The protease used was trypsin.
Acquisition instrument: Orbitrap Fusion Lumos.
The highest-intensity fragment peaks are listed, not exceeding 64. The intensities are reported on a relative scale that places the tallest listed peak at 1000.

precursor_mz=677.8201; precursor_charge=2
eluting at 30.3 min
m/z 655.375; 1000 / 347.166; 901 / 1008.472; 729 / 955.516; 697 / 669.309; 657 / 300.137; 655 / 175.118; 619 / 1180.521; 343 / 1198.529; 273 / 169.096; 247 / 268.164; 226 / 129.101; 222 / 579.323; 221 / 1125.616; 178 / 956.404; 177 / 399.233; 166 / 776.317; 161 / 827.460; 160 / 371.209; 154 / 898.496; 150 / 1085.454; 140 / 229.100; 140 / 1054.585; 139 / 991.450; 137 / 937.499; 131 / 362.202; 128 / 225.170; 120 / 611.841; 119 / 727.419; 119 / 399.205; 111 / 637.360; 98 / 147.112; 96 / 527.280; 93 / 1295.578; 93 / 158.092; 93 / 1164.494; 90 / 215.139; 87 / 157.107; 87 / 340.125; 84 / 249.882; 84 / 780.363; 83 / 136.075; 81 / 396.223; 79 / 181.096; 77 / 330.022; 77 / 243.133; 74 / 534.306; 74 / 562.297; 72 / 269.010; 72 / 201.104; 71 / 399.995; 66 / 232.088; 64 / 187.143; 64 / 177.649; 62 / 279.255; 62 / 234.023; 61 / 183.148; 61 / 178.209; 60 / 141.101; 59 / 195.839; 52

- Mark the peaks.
  y1 +R 175.118, y3 +GD 347.166, y7 956.404, y8 +E 1085.454, y9 +I 1198.529, b3 +RIE 399.233, b4 +Y 562.297, b5 +W(+31.99) 780.363, b7 +ID 1008.472, b9 +GD 1180.521, y1-H2O 157.107, y1-NH3 158.092, y6-NH3 776.317, b7-NH3 991.450, parent-NH3(2+) 669.309, int. IE-CO 215.139, int. IE 243.133, Imm-Y 136.075

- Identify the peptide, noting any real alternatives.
  RIEYW(+31.99)IDGDR
Certainty: 0.90